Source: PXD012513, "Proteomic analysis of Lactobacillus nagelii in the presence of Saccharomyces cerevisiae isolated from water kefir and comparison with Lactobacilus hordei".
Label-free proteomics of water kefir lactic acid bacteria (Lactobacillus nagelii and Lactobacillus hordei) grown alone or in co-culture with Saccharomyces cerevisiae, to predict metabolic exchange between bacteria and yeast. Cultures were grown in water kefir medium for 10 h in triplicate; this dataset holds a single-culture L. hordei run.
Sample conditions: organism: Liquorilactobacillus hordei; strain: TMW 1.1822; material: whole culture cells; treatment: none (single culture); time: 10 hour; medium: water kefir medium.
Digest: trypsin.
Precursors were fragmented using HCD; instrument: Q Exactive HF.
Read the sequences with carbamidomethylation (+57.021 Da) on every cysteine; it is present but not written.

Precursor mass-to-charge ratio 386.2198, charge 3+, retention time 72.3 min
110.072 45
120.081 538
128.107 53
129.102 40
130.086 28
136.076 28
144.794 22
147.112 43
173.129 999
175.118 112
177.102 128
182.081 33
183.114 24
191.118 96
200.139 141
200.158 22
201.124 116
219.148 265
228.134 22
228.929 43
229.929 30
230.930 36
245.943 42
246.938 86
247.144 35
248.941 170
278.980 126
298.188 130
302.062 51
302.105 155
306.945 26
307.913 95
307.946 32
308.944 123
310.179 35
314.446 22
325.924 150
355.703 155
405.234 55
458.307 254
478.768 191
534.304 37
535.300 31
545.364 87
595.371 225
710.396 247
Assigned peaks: 110.072 imm. H; 120.081 imm. F; 173.129 a_2+; 175.118 y_1+; 183.114 b_2-H2O+; 201.124 b_2+; 219.148 internal FV-CO; 247.144 internal FV; 298.188 y_5++; 355.703 y_6++; 405.234 y_7++; 458.307 y_4+; 478.768 y_8++; 595.371 y_5+; 710.396 y_6+
Best candidate: SIFVDHGLLR
Certainty: 0.99
PTMs: none
Monoisotopic mass: 1155.6400 Da
Explained intensity: 63%
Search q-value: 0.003
Observed mass: 1155.638 Da
Termini: one end was not made by the enzyme